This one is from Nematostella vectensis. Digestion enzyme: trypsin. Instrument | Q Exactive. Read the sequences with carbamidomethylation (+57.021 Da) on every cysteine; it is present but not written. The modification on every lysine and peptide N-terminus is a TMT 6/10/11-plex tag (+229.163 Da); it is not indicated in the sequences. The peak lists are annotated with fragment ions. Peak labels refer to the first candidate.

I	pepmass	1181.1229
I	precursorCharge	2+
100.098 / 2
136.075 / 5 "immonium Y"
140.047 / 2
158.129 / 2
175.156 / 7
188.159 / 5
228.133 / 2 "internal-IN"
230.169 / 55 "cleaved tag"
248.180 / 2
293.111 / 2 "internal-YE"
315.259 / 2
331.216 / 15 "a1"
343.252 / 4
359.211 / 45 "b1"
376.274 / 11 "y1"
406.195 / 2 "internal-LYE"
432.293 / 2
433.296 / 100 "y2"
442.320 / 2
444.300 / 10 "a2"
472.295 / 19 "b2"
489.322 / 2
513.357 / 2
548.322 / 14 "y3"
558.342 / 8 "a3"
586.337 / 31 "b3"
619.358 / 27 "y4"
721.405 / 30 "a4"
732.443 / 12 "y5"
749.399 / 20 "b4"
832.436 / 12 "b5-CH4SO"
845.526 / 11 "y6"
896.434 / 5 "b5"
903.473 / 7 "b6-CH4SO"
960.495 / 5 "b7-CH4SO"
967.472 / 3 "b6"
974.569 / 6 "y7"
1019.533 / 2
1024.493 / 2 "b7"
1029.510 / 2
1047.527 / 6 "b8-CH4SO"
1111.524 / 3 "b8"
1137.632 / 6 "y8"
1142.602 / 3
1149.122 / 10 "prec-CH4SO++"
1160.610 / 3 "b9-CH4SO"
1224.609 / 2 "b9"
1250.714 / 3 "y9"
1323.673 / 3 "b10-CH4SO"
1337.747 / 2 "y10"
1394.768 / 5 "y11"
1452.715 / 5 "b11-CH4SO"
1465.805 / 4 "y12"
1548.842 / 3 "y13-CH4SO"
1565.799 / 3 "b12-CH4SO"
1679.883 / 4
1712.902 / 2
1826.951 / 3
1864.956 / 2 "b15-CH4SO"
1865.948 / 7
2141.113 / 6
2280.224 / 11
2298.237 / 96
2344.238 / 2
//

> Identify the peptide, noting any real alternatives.
#1 EINYM[Oxidation]AGSLYELIADGK [confident, 99%]

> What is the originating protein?
Fibrinogen C-terminal domain-containing protein (NEMVEDRAFT_v1g248548, A7T1U4), residues 240 to 256.

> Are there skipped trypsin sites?
No.

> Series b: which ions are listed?
b1, b2, b3, b4, b5, b6, b7, b8 and b9.